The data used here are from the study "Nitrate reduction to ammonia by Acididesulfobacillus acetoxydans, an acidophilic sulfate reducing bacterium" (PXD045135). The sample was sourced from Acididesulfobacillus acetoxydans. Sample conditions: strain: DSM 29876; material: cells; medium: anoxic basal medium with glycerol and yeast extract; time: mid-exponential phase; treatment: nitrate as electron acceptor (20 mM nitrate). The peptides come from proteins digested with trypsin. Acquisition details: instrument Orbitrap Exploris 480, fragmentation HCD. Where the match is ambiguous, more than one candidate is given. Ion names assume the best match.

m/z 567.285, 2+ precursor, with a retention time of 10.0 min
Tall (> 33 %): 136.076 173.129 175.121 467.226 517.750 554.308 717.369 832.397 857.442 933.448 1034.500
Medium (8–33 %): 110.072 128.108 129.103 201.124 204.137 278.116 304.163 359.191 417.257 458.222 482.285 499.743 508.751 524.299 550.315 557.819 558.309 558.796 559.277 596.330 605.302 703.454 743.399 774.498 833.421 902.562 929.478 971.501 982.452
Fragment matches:
mz,ion
175.121,y1 +R
304.163,y2 +E
554.308,y4 +HI
717.369,y5 +Y
359.191,y5^2
832.397,y6 +D
933.448,y7 +T
467.226,y7^2
1034.500,y8 +T
517.750,y8^2
201.124,b2 +VT
458.222,y7-H2O^2
508.751,y8-H2O^2
173.129,a2
110.072,H immonium
136.076,Y immonium
Assignment: VTTDYHIER [0.99]
Modifications: none | Elemental formula: C49H76N14O17 | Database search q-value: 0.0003 | Order not fixed by the main ion series: H6-I7